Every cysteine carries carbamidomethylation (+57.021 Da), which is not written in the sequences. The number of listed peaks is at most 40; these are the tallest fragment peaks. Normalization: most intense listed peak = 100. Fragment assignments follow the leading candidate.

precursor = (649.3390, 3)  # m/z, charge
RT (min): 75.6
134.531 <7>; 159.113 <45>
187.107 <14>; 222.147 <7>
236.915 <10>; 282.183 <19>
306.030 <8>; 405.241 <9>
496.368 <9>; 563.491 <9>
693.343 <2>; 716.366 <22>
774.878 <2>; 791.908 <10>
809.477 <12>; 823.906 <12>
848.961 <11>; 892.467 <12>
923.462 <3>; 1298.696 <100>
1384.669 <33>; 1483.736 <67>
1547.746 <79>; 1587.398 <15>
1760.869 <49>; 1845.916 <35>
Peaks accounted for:
1547.746: y13
1483.736: y13-CH4SO
159.113: a2
1384.669: y12
282.183: b3-H2O
187.107: b2
809.477: y7
823.906: y14++
791.908: y14-CH4SO++
405.241: y7++
Proposed sequence: VSLVYGQM[Oxidation]NEPPGNRLR [very likely]
Modifications: oxidation on M8; Error: +5.7 ppm; Explained intensity: 50%; Neutral mass: 1944.995 Da

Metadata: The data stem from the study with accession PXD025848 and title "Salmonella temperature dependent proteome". Biological source: Salmonella enterica subsp. enterica serovar Typhimurium str. 14028S. Enzyme: trypsin. The instrument used was Q Exactive.